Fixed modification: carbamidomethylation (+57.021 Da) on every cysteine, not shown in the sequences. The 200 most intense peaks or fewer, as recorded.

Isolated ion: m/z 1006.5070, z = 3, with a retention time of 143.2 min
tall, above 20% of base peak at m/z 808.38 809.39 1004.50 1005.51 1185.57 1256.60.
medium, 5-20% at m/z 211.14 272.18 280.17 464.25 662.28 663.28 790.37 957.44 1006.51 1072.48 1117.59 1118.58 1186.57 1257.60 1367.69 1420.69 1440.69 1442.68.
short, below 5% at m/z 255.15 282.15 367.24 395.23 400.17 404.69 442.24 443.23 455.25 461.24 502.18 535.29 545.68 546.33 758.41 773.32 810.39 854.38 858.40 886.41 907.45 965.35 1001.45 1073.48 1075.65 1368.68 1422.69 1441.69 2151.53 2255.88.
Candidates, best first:
1. WITSGDGHFAIAPSPLSYIPVPGSGFTDK: fairly high, 90%
Modifications: none; Chemical formula: C141H205N33O41; Calculated mass: 3016.4971 Da; Precursor mass error: +0.7 ppm; Source protein: UDP glucuronosyltransferase 5 family, polypeptide D1 (LOC115593622, A0A671WMS2); Protein positions: 212-240; Taxon: Sparus aurata
Labelled peaks: {"1004.50": "y10", "808.38": "y8", "1005.51": "y10 M+1", "809.39": "y8 M+1", "1256.60": "b12", "1185.57": "b11", "1257.60": "b12 M+1", "272.18": "a2", "790.37": "y8-H2O", "1440.69": "b14", "1117.59": "y11", "1072.48": "b10", "1186.57": "b11 M+1", "1006.51": "y10 M+2", "1118.58": "y11 M+1", "211.14": "int PL", "1367.69": "y13", "1442.68": "b14 M+2", "854.38": "b8", "810.39": "y8 M+2", "1073.48": "b10 M+1", "1001.45": "b9", "395.23": "int PSPL", "907.45": "y9", "1422.69": "b14-H2O", "461.24": "int PLSY", "1441.69": "b14 M+1", "282.15": "int PSP", "404.69": "y8²⁺"}

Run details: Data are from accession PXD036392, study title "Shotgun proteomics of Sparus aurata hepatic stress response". Organism(s): Sparus aurata. Peptides were generated by digestion with trypsin. Instrument = Q Exactive.